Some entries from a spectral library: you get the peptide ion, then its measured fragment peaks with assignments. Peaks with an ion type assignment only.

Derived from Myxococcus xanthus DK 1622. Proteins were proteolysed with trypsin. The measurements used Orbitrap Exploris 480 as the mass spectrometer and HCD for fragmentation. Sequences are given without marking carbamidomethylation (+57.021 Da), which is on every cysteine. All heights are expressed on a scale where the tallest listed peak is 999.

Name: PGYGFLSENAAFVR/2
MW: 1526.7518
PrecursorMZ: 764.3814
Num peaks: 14
421.255 158 y3
492.293 311 y4
563.331 422 y5
677.373 432 y6
755.380 274 prec-H2O 2+
806.415 277 y7
876.421 138 y8-NH3
893.448 999 y8
1006.528 386 y9
1153.596 136 y10
1210.623 246 y11
1430.711 133 y13
1527.760 622 prec
1528.752 670 prec M+1
Match confidence: 0.99

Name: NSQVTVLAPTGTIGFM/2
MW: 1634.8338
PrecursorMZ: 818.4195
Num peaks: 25
297.128 172 y2
311.172 64 internal-QVT-H2O
312.131 97 b3-H2O
329.184 81 internal-QVT
330.140 292 b3
354.151 56 y3
357.179 177 internal-PTGT
429.213 167 b4
467.228 58 y4
470.261 143 internal-PTGTI
512.248 199 b5-H2O
527.284 90 internal-PTGTIG
530.265 115 b5
611.313 290 b6-H2O
629.326 82 b6
724.401 108 b7-H2O
725.392 105 b7-NH3
742.413 149 b7
795.436 124 b8-H2O
796.430 211 b8-NH3
805.393 107 y8-H2O
813.456 158 b8
823.404 999 y8
894.441 435 y9
1007.523 79 y10
Match confidence: 0.90

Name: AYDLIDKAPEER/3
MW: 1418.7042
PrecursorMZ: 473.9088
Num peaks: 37
251.102 30 internal-YD-CO
265.632 130 y4 2+
279.098 162 internal-YD
287.134 19 y2-NH3
301.150 14 y5 2+
304.162 304 y2
315.165 40 internal-DKA
342.204 89 internal-DLI
350.135 301 b3
356.687 15 y6-NH3 2+
357.212 39 internal-IDK
365.198 146 y6 2+
392.180 71 internal-YDL
413.709 13 y7-H2O 2+
422.712 226 y7 2+
428.253 62 internal-IDKA
433.203 51 y3
457.232 56 internal-DLID
463.220 32 b4
470.246 29 y8-H2O 2+
479.253 326 y8 2+
513.227 27 y4-NH3
526.795 15 y9-H2O 2+
530.257 791 y4
535.796 384 y9 2+
576.302 14 b5
584.306 47 y10-H2O 2+
584.799 75 y10-NH3 2+
593.310 999 y10 2+
601.294 560 y5
665.840 25 y11-H2O 2+
674.842 258 y11 2+
729.390 320 y6
819.421 28 b7
827.393 39 y7-NH3
844.417 625 y7
957.501 122 y8
Match confidence: 0.99